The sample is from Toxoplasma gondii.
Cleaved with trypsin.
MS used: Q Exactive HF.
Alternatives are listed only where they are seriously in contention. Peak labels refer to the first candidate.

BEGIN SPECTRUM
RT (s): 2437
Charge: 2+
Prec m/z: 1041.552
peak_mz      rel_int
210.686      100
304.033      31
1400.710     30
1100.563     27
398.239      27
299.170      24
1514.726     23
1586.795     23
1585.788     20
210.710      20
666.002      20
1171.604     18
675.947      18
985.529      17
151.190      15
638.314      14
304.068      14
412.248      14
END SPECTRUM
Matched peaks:
m/z 1100.563: y12
m/z 1171.604: y13 +A
m/z 1400.710: y16 +GTA
m/z 1585.788: y18 +AN
m/z 299.170: b4
m/z 398.239: b5 +V
m/z 1586.795: y18 iso1
Peptide candidates:
* VAAGVVANGTAADAGVASTGVAPR: 90%
Formula: C87H148N28O31
Intensity explained: 37%
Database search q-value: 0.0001
From protein: Chromatin target of PRMT1 protein C-terminal domain-containing protein (TGME49_297430, A0A125YLE7)
Position in protein: 214-237
Order not fixed by the main ion series: V1-G4, A7-N8, G9-A11, D13-R24